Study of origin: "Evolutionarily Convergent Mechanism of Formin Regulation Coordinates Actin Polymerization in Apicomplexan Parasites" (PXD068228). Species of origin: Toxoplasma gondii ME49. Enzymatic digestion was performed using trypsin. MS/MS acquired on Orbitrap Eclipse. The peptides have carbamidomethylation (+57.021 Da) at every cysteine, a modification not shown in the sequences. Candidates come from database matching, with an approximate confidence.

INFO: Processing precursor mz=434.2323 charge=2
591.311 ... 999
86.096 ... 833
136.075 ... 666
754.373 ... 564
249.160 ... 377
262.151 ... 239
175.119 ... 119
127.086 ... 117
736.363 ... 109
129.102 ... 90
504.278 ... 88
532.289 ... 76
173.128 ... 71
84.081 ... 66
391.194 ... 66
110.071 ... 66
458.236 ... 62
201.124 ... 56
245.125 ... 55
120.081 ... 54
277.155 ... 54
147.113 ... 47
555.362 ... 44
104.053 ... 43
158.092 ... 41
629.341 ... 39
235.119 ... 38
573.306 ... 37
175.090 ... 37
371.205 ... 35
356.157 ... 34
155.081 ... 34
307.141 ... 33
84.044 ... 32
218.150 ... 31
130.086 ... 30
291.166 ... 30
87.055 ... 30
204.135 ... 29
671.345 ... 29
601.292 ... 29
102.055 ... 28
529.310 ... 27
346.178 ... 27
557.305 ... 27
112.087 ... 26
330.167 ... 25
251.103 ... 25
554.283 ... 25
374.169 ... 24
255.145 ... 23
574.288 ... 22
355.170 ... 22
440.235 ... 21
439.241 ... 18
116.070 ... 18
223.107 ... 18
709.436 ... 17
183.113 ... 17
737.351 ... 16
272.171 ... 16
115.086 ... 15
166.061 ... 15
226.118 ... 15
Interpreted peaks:
175.119 → y1 +R
262.151 → y2 +S
391.194 → y3 +E
504.278 → y4 +L
591.311 → y5 +S
754.373 → y6 +Y
277.155 → b2 +IY
158.092 → y1-NH3
245.125 → y2-NH3
374.169 → y3-NH3
573.306 → y5-H2O
574.288 → y5-NH3
736.363 → y6-H2O
737.351 → y6-NH3
346.178 → b3-H2O
249.160 → a2
173.128 → internal SL-CO
183.113 → internal SL-H2O
201.124 → internal SL
223.107 → internal YS-CO
251.103 → internal YS
330.167 → internal SLE
84.044 → E-H2O immonium
86.096 → L/I immonium
102.055 → E immonium
112.087 → R-NH3 immonium
136.075 → Y immonium
Sequence: IYSLESR (prob. 0.99)
Elemental formula: C38H62N10O13
Theoretical neutral mass: 866.4498 Da
Bonds covered: 6 of 6
Species: Toxoplasma gondii
Neutral mass: 866.450 Da